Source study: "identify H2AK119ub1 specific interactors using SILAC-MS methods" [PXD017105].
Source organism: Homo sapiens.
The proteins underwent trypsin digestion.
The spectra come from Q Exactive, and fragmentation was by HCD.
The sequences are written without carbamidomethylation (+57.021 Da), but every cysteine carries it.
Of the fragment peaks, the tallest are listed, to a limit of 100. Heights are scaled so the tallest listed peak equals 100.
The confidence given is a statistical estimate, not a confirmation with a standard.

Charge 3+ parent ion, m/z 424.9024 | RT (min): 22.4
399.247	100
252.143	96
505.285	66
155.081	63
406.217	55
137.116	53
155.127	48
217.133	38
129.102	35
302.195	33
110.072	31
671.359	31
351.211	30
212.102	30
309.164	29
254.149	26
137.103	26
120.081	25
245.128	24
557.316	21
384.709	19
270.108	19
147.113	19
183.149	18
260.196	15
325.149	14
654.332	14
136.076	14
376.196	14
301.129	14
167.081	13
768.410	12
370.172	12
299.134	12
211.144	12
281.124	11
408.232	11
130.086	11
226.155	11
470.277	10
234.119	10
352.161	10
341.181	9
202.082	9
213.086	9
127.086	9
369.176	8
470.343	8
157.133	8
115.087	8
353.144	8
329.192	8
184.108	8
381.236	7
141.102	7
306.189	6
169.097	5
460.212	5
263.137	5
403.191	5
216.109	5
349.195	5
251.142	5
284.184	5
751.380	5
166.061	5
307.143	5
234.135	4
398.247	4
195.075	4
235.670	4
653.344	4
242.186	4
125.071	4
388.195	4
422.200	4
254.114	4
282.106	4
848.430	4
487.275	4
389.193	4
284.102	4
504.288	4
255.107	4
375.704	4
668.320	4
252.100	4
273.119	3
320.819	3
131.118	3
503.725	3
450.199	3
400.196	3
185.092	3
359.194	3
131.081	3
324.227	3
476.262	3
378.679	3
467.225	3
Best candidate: K[Label:13C(6)15N(2)]DPGVPNSAPFK[Label:13C(6)15N(2)]
Certainty: almost certain, 99%
Formula: C45[13C]12H89N11[15N]4O17 | Matched intensity: 50% | Cleavages seen: 9 of 11 | Protein: Guanine nucleotide-binding protein-like 3 (GNL3, Q9BVP2) | Precursor neutral mass: 1271.685 Da | Order taken from the database: K1-D2, S8-A9
Assignments: 399.247 (y3); 252.143 (b2); 505.285 (b5); 406.217 (b4); 137.116 (y1-H2O); 155.127 (y1); 302.195 (y2); 671.359 (y6); 254.149 (internal PGV); 120.081 (immonium F); 557.316 (y5); 384.709 (y7^2); 270.108 (internal DPG); 654.332 (y6-NH3); 376.196 (y7-NH3^2); 768.410 (y7); 370.172 (internal PNSA); 299.134 (internal PNS); 281.124 (internal PNS-H2O); 369.176 (internal DPGV); 381.236 (y3-H2O); 349.195 (b3); 284.184 (y2-H2O); 751.380 (y7-NH3); 234.135 (b2-H2O); 653.344 (y6-H2O); 487.275 (b5-H2O); 389.193 (b4-NH3); 255.107 (internal NSA-H2O); 375.704 (y7-H2O^2); 273.119 (internal NSA); 467.225 (internal PNSAP)